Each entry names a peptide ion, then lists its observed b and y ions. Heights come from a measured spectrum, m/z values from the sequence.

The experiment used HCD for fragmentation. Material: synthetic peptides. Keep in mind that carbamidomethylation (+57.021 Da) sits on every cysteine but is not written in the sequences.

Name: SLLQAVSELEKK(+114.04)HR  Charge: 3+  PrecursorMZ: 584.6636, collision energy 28
175.119[6] [y1]
201.123[33] [b2]
312.178[6] [y2]
314.207[7] [b3]
513.303[3] [b5]
527.294[2] [y7²⁺]
570.810[14] [y8²⁺]
620.344[19] [y9²⁺]
655.862[59] [y10²⁺]
719.892[67] [y11²⁺]
720.906[10] [b12²⁺]
776.434[100] [y12²⁺]
811.453[5] [y5]
832.976[3] [y13²⁺]
1140.612[4] [y8]

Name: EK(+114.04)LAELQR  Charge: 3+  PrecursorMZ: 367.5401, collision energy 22
152.092[4] [y2²⁺]
175.119[20] [y1]
208.634[17] [y3²⁺]
303.178[86] [y2]
308.674[6] [y5²⁺]
372.188[20] [b2]
416.262[100] [y3]
485.272[18] [b3]
486.285[6] [y7²⁺]
545.304[92] [y4]
556.309[12] [b4]
616.341[31] [y5]
685.352[20] [b5]
729.425[9] [y6]

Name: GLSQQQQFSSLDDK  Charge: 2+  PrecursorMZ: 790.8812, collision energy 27
147.113[13] [y1]
171.113[28] [b2]
258.145[13] [b3]
262.140[42] [y2]
377.167[58] [y3]
386.203[14] [b4]
490.251[29] [y4]
514.262[24] [b5]
577.283[57] [y5]
598.283[17] [y10²⁺]
642.321[18] [b6]
662.312[21] [y11²⁺]
664.315[100] [y6]
705.828[50] [y12²⁺]
762.370[3] [y13²⁺]
770.379[12] [b7]
811.383[93] [y7]
917.448[14] [b8]
939.442[69] [y8]
1004.480[6] [b9]
1067.500[74] [y9]
1091.512[3] [b10]
1195.559[65] [y10]
1204.596[4] [b11]
1319.623[4] [b12]
1323.618[9] [y11]
1410.650[14] [y12]

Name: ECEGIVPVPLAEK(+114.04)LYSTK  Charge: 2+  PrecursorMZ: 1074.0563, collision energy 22
290.081[3] [b2]
335.193[3] [y3]
419.123[3] [b3]
476.145[3] [b4]
589.229[26] [b5]
688.297[46] [b6]
779.946[9] [y13²⁺]
785.350[3] [b7]
864.998[3] [y15²⁺]
884.418[15] [b8]
929.520[2] [y16²⁺]
1053.557[3] [y8]
1263.694[34] [y10]
1459.816[100] [y12]
1558.884[20] [y13]

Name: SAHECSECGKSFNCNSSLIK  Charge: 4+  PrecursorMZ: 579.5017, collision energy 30
147.113[76] [y1]
260.197[43] [y2]
296.135[22] [b3]
336.624[5] [b6²⁺]
373.281[15] [y3]
401.145[21] [b7²⁺]
411.213[15] [y7²⁺]
425.178[34] [b4]
460.313[33] [y4]
498.863[6] [b13³⁺]
547.345[81] [y5]
573.719[5] [b10²⁺]
585.209[37] [b5]
617.235[12] [b11²⁺]
661.388[55] [y6]
672.241[42] [b6]
677.843[39] [y12²⁺]
690.769[36] [b12²⁺]
747.790[45] [b13²⁺]
757.858[100] [y13²⁺]
801.283[37] [b7]
821.419[35] [y7]
827.806[7] [b14²⁺]
935.461[6] [y8]
1018.335[12] [b9]
1169.562[6] [y10]

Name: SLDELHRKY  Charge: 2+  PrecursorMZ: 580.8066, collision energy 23
182.081[5] [y1]
201.123[9] [b2]
310.176[9] [y2]
316.150[9] [b3]
423.235[27] [y6²⁺]
445.193[12] [b4]
466.277[18] [y3]
480.749[40] [y7²⁺]
490.270[100] [b8²⁺]
537.291[3] [y8²⁺]
558.277[8] [b5]
603.336[27] [y4]
695.336[13] [b6]
716.420[15] [y5]
851.437[10] [b7]
960.490[23] [y7]

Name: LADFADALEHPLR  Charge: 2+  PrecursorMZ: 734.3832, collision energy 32
175.119[17] [y1]
185.128[35] [b2]
288.203[4] [y2]
300.155[92] [b3]
382.724[2] [y6²⁺]
385.256[83] [y3]
418.243[6] [y7²⁺]
447.224[12] [b4]
475.756[8] [y8²⁺]
511.275[12] [y9²⁺]
518.261[11] [b5]
522.315[85] [y4]
584.809[23] [y10²⁺]
633.288[12] [b6]
642.323[24] [y11²⁺]
651.357[54] [y5]
677.841[16] [y12²⁺]
704.325[9] [b7]
764.441[50] [y6]
817.409[3] [b8]
835.478[65] [y7]
946.452[3] [b9]
950.505[100] [y8]
1021.543[84] [y9]
1083.510[7] [b10]
1168.611[26] [y10]
1283.638[36] [y11]
1293.647[1] [b12]
1354.675[9] [y12]

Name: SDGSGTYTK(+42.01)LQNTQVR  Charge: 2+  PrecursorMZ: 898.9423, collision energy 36
175.119[32] [y1]
203.066[16] [b2]
260.088[16] [b3]
274.187[14] [y2]
347.120[4] [b4]
402.246[15] [y3]
404.141[3] [b5]
503.294[24] [y4]
505.189[4] [b6]
617.337[47] [y5]
668.252[1] [b7]
745.395[81] [y6]
858.479[100] [y7]
1028.585[65] [y8]
1129.632[90] [y9]
1292.696[50] [y10]
1393.743[10] [y11]
1450.765[14] [y12]

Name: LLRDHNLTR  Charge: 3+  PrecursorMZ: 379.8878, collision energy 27
175.119[23] [y1]
227.175[2] [b2]
249.655[2] [b4²⁺]
252.150[2] [y4²⁺]
276.167[38] [y2]
318.185[43] [b5²⁺]
320.680[9] [y5²⁺]
375.206[46] [b6²⁺]
378.193[3] [y6²⁺]
383.277[1] [b3]
389.251[54] [y3]
431.748[5] [b7²⁺]
456.244[39] [y7²⁺]
482.272[2] [b8²⁺]
498.303[19] [b4]
503.294[66] [y4]
512.786[100] [y8²⁺]
635.362[27] [b5]
640.353[5] [y5]
749.405[5] [b6]
755.379[3] [y6]